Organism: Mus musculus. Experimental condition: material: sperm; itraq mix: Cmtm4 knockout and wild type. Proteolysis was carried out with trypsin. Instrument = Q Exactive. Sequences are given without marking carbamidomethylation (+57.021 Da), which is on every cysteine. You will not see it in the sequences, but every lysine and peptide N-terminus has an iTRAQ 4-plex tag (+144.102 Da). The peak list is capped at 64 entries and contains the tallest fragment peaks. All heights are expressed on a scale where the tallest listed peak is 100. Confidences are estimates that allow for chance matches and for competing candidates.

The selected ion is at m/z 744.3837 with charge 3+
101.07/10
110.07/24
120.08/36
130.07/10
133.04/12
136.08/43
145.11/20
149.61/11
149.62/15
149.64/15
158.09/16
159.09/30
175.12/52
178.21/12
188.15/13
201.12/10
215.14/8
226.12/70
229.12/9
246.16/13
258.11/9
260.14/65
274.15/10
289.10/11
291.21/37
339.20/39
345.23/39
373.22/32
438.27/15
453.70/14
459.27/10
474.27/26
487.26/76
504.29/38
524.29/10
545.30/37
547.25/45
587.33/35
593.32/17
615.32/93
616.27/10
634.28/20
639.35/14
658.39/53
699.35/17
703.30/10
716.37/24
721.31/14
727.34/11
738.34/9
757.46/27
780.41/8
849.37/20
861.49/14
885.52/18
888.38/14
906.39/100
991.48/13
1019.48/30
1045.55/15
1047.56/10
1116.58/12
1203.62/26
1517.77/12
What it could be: {"HEISFPSQNWSLEMLLR": "highly likely"}
Mods: only the fixed ones
Formula: C98[13C]3H155N26[15N]O28S
Monoisotopic mass: 2230.1327 Da
Intensity explained: 15%
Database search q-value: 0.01
Source protein: Solute carrier family 22 member 14 (Slc22a14, Q497L9)
Protein positions: 22-38
Order taken from the database: H1-I3, S4-N9, S11-L16
Peak annotations: 175.12 is y1 +R, 861.49 is y7, 1047.56 is y8 +W, 524.29 is b3 +HEI, 158.09 is y1-NH3, 593.32 is b4-H2O, 101.07 is Q immonium, 110.07 is H immonium, 120.08 is F immonium, 159.09 is W immonium, 145.11 is tag ion